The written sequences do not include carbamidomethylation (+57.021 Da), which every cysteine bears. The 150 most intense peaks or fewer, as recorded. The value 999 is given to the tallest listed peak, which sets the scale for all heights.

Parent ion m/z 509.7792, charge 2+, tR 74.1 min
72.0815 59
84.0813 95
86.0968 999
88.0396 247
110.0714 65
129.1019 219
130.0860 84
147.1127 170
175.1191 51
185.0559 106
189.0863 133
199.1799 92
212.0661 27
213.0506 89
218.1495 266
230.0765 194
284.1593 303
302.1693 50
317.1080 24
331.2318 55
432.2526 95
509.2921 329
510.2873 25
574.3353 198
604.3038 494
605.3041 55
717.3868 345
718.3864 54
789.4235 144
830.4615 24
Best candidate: STIIGDSVAR
P(correct): 99%
Modified residues: none
Chemical formula: C42H75N13O16
Monoisotopic mass: 1017.5455 Da
Precursor mass error: -1.6 ppm
Explained intensity: 57%
Stretches of unproven order: S1-T2, G5-D6, S7-A9
Interpreted peaks: {"175.1191": "y1", "432.2526": "y4", "604.3038": "y6", "717.3868": "y7", "830.4615": "y8", "189.0863": "b2", "302.1693": "b3", "284.1593": "b3-H2O", "72.0815": "imm. V", "86.0968": "imm. L/I", "88.0396": "imm. D", "605.3041": "y6 13C", "718.3864": "y7 13C"}
Further peaks fit a co-eluting peptide: DNSQGWIAK (2+, m/z 509.75): y1 147.1127, y2 218.1495, b2 230.0765, b3 317.1080, y3 331.2318, y5 574.3353, y7 789.4235

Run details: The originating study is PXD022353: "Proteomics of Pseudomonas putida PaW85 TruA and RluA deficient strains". The sample was sourced from Pseudomonas putida KT2440. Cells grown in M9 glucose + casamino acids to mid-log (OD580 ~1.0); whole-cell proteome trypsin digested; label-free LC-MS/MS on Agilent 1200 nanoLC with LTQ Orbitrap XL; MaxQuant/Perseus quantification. Sample details: strain: PaW85 (KT2440 isogenic); material: whole cells; genotype: wild type; medium: M9 glucose + casamino acids; time: mid-log phase. Protein digestion was performed with trypsin. Instrument: LTQ Orbitrap XL.